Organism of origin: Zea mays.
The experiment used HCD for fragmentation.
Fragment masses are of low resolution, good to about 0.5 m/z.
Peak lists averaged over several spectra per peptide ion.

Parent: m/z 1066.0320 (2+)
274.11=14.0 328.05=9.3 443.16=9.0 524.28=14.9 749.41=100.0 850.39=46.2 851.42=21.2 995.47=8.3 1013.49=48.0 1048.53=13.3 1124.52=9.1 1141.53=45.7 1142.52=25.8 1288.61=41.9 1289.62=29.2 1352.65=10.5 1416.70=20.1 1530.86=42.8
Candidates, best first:
#1 AAEESLNQFQYTPQHLVR (99%)
Formula: C94H143N27O30
Monoisotopic mass: 2130.0494 Da
Share of listed intensity explained: 92%
Backbone bonds with an ion: 9 of 17
Fragment assignments:
274.11=14.0[y2] 328.05=9.3[?] 443.16=9.0[?] 524.28=14.9[y4] 749.41=100.0[y6] 850.39=46.2[y7] 851.42=21.2[y7 M+1] 995.47=8.3[y8-H2O or y16++] 1013.49=48.0[y8] 1048.53=13.3[?] 1124.52=9.1[y9-NH3] 1141.53=45.7[y9] 1142.52=25.8[y9 M+1] 1288.61=41.9[y10] 1289.62=29.2[y10 M+1] 1352.65=10.5[?] 1416.70=20.1[y11] 1530.86=42.8[y12]